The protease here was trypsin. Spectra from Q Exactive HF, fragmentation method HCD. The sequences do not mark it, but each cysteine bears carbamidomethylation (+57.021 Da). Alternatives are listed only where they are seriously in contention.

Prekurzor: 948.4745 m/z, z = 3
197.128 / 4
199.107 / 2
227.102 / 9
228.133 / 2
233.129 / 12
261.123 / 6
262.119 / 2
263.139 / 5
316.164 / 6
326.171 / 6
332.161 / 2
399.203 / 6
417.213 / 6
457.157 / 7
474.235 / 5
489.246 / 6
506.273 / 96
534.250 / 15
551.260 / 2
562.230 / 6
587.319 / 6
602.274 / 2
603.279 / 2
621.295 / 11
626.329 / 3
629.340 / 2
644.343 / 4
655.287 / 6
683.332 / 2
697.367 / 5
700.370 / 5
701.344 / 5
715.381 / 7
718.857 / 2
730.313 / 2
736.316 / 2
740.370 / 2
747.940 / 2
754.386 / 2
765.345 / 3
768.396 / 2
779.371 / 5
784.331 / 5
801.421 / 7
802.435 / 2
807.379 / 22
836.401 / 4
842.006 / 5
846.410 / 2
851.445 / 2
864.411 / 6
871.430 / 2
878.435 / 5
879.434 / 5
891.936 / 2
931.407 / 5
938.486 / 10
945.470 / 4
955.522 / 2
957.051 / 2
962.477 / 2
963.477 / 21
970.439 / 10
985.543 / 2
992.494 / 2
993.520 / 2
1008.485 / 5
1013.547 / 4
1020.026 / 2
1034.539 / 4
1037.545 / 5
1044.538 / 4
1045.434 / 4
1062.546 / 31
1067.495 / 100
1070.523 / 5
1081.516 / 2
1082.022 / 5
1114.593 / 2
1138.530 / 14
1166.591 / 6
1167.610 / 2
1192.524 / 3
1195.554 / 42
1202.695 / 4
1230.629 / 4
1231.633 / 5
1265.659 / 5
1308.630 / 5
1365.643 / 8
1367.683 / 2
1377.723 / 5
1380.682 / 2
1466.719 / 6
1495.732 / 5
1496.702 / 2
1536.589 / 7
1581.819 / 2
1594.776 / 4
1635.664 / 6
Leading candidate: VKDSN[Deamidated]GVYVVPAFTGLGAPYWDPYAR 85%; or other 15%
Formula: C134H191N31O38
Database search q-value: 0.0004
Order not fixed by the main ion series: V1-G6, P11-A12, P23-R26
Fragment matches: {"int(VP)": 197.128, "int(GLG)": 228.133, "int(PY-CO)": 233.129, "int(PY)": 261.123, "int(VY)": 263.139, "int(PAF)": 316.164, "b3-NH3": 326.171, "int(APY)": 332.161, "int(PAFT)": 417.213, "int(PAFTG)": 474.235, "y4-NH3": 489.246, "y4": 506.273, "y8++": 534.250, "int(PYWD)": 562.230, "int(PAFTGL)": 587.319, "b6": 602.274, "y5-H2O": 603.279, "y5": 621.295, "y12++": 683.332, "b7": 701.344, "b15++": 768.396, "y6": 807.379, "b8-H2O": 846.410, "b8": 864.411, "b9-H2O": 945.470, "b9": 963.477, "y7": 970.439, "b10-H2O": 1044.538, "b10": 1062.546, "y8": 1067.495, "y9": 1138.530, "y10": 1195.554, "b12": 1230.629, "b12 isotope": 1231.633, "y11": 1308.630, "y12": 1365.643, "b13": 1377.723, "y13": 1466.719}